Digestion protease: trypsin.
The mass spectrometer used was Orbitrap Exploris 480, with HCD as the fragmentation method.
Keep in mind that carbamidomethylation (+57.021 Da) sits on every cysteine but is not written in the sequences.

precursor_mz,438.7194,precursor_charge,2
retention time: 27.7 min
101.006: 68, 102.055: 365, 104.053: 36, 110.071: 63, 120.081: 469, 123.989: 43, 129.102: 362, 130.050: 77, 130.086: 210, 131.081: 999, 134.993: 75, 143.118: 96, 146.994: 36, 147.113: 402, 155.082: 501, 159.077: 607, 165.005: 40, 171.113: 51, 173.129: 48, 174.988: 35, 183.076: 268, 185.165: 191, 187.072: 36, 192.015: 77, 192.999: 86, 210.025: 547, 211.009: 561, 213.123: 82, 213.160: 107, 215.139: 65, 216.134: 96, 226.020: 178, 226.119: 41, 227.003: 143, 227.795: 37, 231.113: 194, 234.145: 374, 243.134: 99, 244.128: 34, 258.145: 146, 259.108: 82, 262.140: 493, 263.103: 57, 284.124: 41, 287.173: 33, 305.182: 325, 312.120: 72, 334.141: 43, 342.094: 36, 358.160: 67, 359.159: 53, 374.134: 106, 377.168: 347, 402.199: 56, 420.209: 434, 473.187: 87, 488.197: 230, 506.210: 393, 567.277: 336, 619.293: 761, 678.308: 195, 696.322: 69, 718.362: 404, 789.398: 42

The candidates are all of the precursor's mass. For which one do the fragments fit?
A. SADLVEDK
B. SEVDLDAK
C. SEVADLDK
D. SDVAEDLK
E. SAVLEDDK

E fits best. The number of matched b and y ions is 5 for A, 2 for B, 3 for C, 2 for D and 9 for E.

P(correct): 99%
Ion assignments: immonium E = 102.055; y1-H2O = 129.102; y1-NH3 = 130.086; a2 = 131.081; int AV-CO = 143.118; y1 = 147.113; b2 = 159.077; int AV = 171.113; int VL-CO = 185.165; int VL = 213.160; int LE-CO = 215.139; int LE = 243.134; y2-H2O = 244.128; b3 = 258.145; y2 = 262.140; int LED = 358.160; y3-H2O = 359.159; y3 = 377.168; int LEDD = 473.187; y4-H2O = 488.197; y4 = 506.210; y5 = 619.293; y6 = 718.362; y7 = 789.398